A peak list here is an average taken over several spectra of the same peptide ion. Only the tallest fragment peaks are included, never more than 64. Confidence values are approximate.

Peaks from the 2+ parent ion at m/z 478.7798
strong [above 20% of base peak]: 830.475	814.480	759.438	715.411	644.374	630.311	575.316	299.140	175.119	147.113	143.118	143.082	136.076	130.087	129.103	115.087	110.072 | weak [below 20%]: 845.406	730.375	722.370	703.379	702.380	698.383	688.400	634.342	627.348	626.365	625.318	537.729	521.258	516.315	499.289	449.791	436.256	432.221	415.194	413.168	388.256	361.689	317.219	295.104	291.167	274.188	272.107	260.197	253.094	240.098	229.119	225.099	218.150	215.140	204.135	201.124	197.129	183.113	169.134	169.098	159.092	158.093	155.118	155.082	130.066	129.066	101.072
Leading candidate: AAVAQQAGLK - 0.99
Modifications: none
Formula: C41H73N13O13
Calculated mass: 955.5451 Da
Matched intensity: 39%
Bonds covered: 8 of 9
Explained peaks: 147.113 y1 | 260.197 y2 | 317.219 y3 | 388.256 y4 | 516.315 y5 | 644.374 y6 | 715.411 y7 | 814.480 y8 | 143.082 b2 | 129.103 y1-H2O | 130.087 y1-NH3 | 499.289 y5-NH3 | 627.348 y6-NH3 | 698.383 y7-NH3 | 115.087 a2 | 101.072 imm Q

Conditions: Derived from Escherichia coli. Spectra were acquired by HCD fragmentation.